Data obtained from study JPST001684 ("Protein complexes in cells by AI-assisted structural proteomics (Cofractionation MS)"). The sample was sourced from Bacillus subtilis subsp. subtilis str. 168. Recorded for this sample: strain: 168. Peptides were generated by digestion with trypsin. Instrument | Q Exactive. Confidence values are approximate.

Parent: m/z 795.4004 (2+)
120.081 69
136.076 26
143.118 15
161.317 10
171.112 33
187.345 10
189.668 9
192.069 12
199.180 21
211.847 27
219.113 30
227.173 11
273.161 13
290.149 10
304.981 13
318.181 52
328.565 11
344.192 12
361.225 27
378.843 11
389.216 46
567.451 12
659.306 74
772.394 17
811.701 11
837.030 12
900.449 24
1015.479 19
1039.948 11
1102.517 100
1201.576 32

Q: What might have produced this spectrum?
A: VAFAVSDGALPSNEGR (near certain)

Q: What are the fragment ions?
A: 1102.517 (y11) | 659.306 (y6) | 120.081 (immonium F) | 318.181 (b3) | 389.216 (b4) | 171.112 (b2) | 1201.576 (y12) | 219.113 (internal AF) | 361.225 (a4) | 900.449 (y9) | 1015.479 (y10) | 772.394 (y7) | 143.118 (a2) | 290.149 (internal AFA)

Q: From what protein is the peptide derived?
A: Alanine--tRNA ligase (alaS, O34526), residues 285 to 300.

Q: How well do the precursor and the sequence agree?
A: We calculate m/z 795.3995, so the error is +1.1 ppm.

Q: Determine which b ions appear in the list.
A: b2, b3 and b4.